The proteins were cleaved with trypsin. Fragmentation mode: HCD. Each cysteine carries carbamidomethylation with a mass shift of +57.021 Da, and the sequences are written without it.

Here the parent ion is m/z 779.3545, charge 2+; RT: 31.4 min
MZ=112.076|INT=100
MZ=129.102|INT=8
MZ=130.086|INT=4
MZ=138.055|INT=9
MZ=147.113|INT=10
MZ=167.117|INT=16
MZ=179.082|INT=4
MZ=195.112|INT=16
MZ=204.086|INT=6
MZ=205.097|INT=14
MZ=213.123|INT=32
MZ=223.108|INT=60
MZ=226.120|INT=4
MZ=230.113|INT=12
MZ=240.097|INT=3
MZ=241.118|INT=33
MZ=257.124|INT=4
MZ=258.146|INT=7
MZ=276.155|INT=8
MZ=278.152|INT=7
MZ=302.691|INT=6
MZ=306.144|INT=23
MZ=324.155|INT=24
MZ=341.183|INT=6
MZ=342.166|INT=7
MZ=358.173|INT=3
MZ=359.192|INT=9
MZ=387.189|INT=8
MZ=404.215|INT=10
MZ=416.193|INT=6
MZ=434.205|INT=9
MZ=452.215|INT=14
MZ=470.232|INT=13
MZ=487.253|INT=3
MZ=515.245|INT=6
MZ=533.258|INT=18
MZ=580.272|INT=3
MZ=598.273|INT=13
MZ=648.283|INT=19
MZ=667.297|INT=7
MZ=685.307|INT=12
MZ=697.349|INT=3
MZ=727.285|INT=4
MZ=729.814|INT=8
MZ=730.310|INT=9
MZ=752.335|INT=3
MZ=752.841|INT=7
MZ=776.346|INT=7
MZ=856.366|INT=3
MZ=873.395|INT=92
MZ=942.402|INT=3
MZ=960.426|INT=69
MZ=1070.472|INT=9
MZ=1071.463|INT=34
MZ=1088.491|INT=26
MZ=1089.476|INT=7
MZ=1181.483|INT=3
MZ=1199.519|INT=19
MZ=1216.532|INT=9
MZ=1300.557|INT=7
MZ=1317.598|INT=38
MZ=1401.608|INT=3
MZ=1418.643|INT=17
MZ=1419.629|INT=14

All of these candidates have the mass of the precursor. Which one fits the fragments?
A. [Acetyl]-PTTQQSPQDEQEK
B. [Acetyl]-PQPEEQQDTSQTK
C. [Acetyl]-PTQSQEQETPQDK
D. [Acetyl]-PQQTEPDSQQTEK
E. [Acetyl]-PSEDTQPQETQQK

Option A: [Acetyl]-PTTQQSPQDEQEK. b and y ions with a match: 15 for A, 2 for B, 6 for C, 3 for D and 2 for E.

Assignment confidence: 99%
Ion assignments:
y1: 147.113
y2: 276.155
y3: 404.215
y4: 533.258
y5: 648.283
y6: 776.346
y7: 873.395
y8: 960.426
y9: 1088.491
y10: 1216.532
y11: 1317.598
y12: 1418.643
b2: 241.118
b3: 342.166
b6: 685.307
y1-H2O: 129.102
y1-NH3: 130.086
y2-H2O: 258.146
y3-NH3: 387.189
y4-H2O: 515.245
y7-NH3: 856.366
y9-H2O: 1070.472
y9-NH3: 1071.463
y10-NH3: 1199.519
y11-NH3: 1300.557
y12-NH3: 1401.608
b2-H2O: 223.108
b3-H2O: 324.155
b4-H2O: 452.215
b5-H2O: 580.272
b6-H2O: 667.297
a1: 112.076
a2: 213.123
internal PQ: 226.120
internal TQ: 230.113
internal QQ: 257.124
internal TQQ: 358.173
internal PQDEQE: 727.285